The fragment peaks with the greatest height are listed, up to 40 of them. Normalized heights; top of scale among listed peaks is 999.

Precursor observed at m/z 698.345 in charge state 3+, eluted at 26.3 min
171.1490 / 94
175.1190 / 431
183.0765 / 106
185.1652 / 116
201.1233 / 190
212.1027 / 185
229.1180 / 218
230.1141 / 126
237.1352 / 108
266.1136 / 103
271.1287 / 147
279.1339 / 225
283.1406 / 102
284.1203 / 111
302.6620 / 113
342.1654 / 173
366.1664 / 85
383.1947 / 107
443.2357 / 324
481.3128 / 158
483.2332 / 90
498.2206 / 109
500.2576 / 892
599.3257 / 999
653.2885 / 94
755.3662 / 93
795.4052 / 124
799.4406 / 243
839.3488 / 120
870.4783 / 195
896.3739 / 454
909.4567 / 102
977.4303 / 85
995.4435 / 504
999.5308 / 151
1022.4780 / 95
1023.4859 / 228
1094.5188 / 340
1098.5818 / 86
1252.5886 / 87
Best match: VHTEDAGEGVVEATVVGPNGR [99%]
Modified residues: none
Formula: C87H141N27O33
Explained intensity: 68%
Neutral mass: 2092.013 Da
Order not shown by the fragments: V1-H2, T3-A6, G7-E8, T14-V15, P18-G20
Identified fragments: 175.12: y(1), 201.12: int. TV, 212.10: int. PN, 229.12: int. VE, 237.14: b(2), 443.24: y(4), 483.23: y(5)-NH3, 498.22: b(10)(2+), 500.26: y(5), 599.33: y(6), 653.29: b(6), 799.44: y(8), 839.35: b(8), 870.48: y(9), 896.37: b(9), 977.43: b(10)-H2O, 995.44: b(10), 1094.52: b(11), 1098.58: y(11)

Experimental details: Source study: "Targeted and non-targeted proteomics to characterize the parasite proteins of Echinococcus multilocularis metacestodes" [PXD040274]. Sample origin: Echinococcus multilocularis. Conditions of this sample: material: metacestode vesicle tissue; method: nanoLC C18, Q Exactive, data-dependent label-free. The proteins underwent trypsin digestion. Spectra were acquired by HCD fragmentation.